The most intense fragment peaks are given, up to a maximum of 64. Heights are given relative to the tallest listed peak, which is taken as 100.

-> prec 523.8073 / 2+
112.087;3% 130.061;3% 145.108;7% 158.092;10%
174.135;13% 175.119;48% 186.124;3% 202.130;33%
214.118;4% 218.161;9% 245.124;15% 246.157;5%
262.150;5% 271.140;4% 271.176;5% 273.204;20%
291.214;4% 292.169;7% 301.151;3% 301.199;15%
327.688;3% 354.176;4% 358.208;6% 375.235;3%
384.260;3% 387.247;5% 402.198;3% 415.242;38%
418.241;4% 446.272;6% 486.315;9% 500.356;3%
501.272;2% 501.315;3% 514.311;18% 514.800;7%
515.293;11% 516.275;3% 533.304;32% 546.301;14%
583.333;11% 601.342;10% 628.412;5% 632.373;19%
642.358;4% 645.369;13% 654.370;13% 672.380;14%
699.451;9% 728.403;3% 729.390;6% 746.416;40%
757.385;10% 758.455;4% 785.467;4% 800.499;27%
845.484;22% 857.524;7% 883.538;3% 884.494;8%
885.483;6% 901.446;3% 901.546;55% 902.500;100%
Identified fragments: 175.119 y1+ | 746.416 y7+ | 415.242 b3+ | 202.130 b1+ | 533.304 y5+ | 845.484 y8+ | 273.204 a2+ | 632.373 y6+ | 514.311 b4+ | 301.199 b2+ | 245.124 y2-NH3+ | 672.380 b6+ | 174.135 a1+ | 654.370 b6-H2O+ | 515.293 precursor-NH3++ | 583.333 b5-H2O+ | 601.342 b5+ | 158.092 y1-NH3+ | 486.315 a4+ | 145.108 cleaved tag | 514.800 precursor-H2O++ | 358.208 y3-NH3+ | 446.272 y4+ | 729.390 y7-NH3+ | 387.247 a3+ | 262.150 y2+ | 785.467 b7+ | 214.118 VN internal | 112.087 immonium R-NH3 | 375.235 y3+ | 516.275 y5-NH3+ | 728.403 y7-H2O+ | 301.151 NVS internal | 186.124 VN-CO internal
Candidates, best first:
- [iTRAQ4plex]-GVNVSALSR	99%
Modifications: an iTRAQ 4-plex tag on the N-terminus
Formula: C41[13C]3H79N14[15N]O14
Calculated monoisotopic mass: 1045.6002 Da
Precursor mass error: -0.1 ppm
Protein match: V-type proton ATPase catalytic subunit A (Atp6v1a, P50516)
Residues: 121-129
Protein's organism: Mus musculus
Neutral mass: 1045.600 Da

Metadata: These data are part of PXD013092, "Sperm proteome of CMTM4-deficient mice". The origin of the sample is Mus musculus. The sample: material: sperm; itraq mix: Cmtm4 knockout and wild type. Cleavage enzyme: trypsin. Spectra were acquired on Q Exactive.